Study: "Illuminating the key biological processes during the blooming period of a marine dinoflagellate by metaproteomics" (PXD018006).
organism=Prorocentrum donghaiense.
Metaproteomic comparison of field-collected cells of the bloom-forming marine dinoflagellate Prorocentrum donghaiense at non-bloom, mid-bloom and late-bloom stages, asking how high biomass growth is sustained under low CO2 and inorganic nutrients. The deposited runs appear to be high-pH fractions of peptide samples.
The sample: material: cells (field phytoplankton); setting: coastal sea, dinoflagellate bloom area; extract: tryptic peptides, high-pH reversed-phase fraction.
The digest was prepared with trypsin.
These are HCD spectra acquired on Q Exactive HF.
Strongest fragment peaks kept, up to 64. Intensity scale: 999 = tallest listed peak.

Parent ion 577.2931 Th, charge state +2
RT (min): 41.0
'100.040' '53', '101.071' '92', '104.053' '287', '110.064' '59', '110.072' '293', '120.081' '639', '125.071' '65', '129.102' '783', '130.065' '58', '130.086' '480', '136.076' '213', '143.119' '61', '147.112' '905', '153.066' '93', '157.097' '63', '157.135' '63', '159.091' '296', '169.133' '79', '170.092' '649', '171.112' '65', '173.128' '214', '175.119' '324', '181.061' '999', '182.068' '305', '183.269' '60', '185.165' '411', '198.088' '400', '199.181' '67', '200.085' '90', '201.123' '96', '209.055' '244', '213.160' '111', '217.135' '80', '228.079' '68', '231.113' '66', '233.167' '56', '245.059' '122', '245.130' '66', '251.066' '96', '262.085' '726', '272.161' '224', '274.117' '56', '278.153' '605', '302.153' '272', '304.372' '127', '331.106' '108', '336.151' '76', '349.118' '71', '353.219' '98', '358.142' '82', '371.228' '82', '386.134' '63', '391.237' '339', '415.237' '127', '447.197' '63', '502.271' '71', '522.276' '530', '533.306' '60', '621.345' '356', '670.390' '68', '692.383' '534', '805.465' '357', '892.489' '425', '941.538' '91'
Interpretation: NM[Oxidation]SLAVMLMK - almost certain
PTMs: oxidation on M2 | Chemical formula: C48H88N12O14S3 | Calculated mass: 1152.5705 Da | Error: +1.0 ppm | Share of listed intensity explained: 49% | Backbone bonds with an ion: 8 of 9 | Neutral mass: 1152.572 Da
Interpreted peaks: 104.05 M immonium | 129.10 y1-H2O | 130.09 y1-NH3 | 147.11 y1 | 198.09 b2-CH4SO | 245.06 b2-NH3 | 262.09 b2 | 272.16 int. SLA | 278.15 y2 | 302.15 int. AVM | 331.11 b3-H2O | 349.12 b3 | 371.23 int. SLAV | 391.24 y3 | 415.24 int. LAVM | 522.28 y4 | 621.35 y5 | 692.38 y6 | 805.47 y7